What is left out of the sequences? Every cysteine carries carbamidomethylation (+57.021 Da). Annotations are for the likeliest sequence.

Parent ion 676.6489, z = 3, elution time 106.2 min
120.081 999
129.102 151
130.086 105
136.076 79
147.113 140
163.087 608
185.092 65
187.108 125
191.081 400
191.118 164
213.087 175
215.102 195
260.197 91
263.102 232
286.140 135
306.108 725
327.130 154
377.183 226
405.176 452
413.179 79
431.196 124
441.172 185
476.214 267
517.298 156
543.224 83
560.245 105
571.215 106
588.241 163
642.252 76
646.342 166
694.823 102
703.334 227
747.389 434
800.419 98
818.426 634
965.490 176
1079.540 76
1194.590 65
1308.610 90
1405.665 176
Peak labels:
ion	m/z
y1 +K	147.113
y2 +L	260.197
y4 +EQ	517.298
y5 +E	646.342
y6 +T	747.389
y7 +A	818.426
y8 +F	965.490
y9 +N	1079.540
y11 +DN	1308.610
y12 +P	1405.665
y12²⁺	703.334
b1 +[Carbamyl]-F	191.081
b2 +D	306.108
b3 +V	405.176
b4 +A	476.214
y1-H2O	129.102
y1-NH3	130.086
y7-H2O	800.419
y12-NH3²⁺	694.823
a1	163.087
a3	377.183
internal PD-CO	185.092
internal DV-CO	187.108
internal PD	213.087
internal DV	215.102
internal DVA	286.140
internal PDN	327.130
internal AFPD	431.196
internal PDNN	441.172
internal PDNNF	588.241
immonium F	120.081
Potential peptides:
- [Carbamyl]-FDVAFPDNNFATEEQLK 90%
Modified residues: carbamylation on the N-terminus; Calculated monoisotopic mass: 2026.9272 Da; Error: -1.2 ppm; From protein: DnaJ homolog subfamily A member 2-like (LOC113501015, A0A7E5WAV9); Species: Trichoplusia ni

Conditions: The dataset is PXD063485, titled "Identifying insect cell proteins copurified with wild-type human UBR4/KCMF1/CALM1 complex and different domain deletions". Organism(s): Trichoplusia ni. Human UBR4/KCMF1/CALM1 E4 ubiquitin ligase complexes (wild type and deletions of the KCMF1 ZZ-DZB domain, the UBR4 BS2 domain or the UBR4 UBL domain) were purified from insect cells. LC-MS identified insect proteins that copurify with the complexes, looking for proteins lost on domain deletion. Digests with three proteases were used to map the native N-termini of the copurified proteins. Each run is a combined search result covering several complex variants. Experimental condition: strain: High Five cells; material: purified recombinant human UBR4/KCMF1/CALM1 complex with copurified insect proteins; extract: HisTrap affinity and size-exclusion purification. Protein digestion was performed with trypsin. MS2 spectra: HCD, acquired on Orbitrap Exploris 480.